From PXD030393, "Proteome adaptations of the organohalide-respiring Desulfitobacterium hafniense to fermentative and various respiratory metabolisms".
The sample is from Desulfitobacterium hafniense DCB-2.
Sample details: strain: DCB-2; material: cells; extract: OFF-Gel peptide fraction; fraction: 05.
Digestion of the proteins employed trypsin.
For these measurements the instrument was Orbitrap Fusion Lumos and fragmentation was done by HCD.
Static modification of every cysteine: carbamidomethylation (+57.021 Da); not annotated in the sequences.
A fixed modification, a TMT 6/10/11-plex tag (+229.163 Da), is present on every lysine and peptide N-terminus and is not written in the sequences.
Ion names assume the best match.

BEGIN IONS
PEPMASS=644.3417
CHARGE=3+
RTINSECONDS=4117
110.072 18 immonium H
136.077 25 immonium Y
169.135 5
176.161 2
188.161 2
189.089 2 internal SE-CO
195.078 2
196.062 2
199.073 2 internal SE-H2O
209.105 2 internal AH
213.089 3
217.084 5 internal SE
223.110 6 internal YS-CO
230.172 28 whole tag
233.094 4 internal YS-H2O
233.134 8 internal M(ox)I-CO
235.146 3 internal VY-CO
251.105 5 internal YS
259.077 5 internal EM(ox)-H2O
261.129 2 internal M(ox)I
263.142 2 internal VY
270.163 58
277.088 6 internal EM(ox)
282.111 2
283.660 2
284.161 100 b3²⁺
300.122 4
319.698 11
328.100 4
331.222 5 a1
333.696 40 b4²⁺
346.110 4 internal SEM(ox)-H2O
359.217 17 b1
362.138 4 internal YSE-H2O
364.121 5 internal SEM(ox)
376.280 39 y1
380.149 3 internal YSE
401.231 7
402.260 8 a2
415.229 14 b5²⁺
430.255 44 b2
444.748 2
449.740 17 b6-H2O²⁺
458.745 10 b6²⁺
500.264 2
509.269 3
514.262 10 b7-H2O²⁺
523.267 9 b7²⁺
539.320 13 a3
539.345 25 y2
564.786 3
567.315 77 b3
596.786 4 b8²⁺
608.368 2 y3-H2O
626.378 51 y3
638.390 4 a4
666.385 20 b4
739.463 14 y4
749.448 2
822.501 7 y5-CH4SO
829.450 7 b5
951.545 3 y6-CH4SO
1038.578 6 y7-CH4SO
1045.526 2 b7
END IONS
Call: EAHVYSEM(ox)ISYK
Confidence in the match: confident, 99%
Other candidates: none close
Modifications: oxidation on M8; Monoisotopic mass: 1929.9912 Da; Precursor mass error: +6.2 ppm; Matched intensity: 85%; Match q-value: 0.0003; Protein's organism: Desulfitobacterium hafniense; Neutral mass: 1930.003 Da; Residues whose order the peaks leave open: none